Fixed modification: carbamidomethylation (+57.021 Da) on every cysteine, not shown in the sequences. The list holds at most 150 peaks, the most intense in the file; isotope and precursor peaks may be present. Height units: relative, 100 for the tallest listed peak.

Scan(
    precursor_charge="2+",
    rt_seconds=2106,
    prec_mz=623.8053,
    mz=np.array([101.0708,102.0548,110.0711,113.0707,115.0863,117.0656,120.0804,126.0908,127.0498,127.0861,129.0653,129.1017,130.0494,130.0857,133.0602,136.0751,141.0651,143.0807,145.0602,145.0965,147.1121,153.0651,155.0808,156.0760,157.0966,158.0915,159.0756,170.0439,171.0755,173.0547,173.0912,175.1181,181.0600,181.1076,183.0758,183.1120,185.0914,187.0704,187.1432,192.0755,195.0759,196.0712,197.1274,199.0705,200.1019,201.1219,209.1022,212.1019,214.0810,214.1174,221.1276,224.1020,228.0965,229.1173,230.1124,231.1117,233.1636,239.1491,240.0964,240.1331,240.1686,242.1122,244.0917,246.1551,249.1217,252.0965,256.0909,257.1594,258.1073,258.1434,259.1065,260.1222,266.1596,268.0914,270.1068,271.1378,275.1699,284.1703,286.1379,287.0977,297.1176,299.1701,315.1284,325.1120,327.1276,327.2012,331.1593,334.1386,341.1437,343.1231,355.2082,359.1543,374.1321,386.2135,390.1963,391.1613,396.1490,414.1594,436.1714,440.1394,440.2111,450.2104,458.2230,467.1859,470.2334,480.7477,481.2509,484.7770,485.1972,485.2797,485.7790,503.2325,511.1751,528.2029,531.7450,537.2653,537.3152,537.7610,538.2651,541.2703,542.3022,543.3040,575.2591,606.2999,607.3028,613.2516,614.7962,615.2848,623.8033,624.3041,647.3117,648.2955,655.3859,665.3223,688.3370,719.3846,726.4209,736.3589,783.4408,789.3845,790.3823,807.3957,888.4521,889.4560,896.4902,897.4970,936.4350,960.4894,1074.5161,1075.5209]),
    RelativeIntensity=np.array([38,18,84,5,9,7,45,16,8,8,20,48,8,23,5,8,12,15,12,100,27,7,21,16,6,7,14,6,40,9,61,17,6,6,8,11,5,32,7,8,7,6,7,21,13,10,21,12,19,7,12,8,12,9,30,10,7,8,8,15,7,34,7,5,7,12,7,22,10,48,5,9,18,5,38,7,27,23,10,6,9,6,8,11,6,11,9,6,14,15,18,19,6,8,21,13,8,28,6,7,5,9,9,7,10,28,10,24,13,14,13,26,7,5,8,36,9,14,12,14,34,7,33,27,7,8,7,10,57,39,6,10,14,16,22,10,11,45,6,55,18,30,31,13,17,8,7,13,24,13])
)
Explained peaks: 147.1121 is y1 +K; 284.1703 is y2 +H; 355.2082 is y3 +A; 470.2334 is y4 +D; 541.2703 is y5 +A; 688.3370 is y6 +F; 789.3845 is y7 +T; 888.4521 is y8 +V; 1074.5161 is y10 +GE; 173.0912 is b2 +TA; 230.1124 is b3 +G; 359.1543 is b4 +E; 458.2230 is b5 +V; 129.1017 is y1-H2O; 130.0857 is y1-NH3; 266.1596 is y2-H2O; 155.0808 is b2-H2O; 212.1019 is b3-H2O; 341.1437 is b4-H2O; 440.2111 is b5-H2O; 145.0965 is a2; 331.1593 is a4; 614.7962 is p-H2O++; 615.2848 is p-NH3++; 623.8033 is p++; 240.0964 is internal AGE-H2O; 258.1073 is internal AGE; 286.1379 is internal GEV; 334.1386 is internal FAD; 102.0548 is E immonium; 110.0711 is H immonium; 120.0804 is F immonium; 624.3041 is p++ isotope; 790.3823 is y7 isotope; 889.4560 is y8 isotope; 1075.5209 is y10 isotope
Top hit: TAGEVTFADAHK
Est. probability: 99%
PTMs: none; Formula: C54H83N15O19; Intensity explained: 38%; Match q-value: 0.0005

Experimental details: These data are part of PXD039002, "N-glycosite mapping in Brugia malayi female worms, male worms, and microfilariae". Source species: Brugia malayi. Recorded for this sample: material: microfilariae; time: microfilariae; treatment: PNGase F deglycosylation in 18O water; extract: total tryptic peptides (no enrichment). Digestion enzyme: trypsin. Peptides were fragmented with HCD and the spectra were recorded on Q Exactive.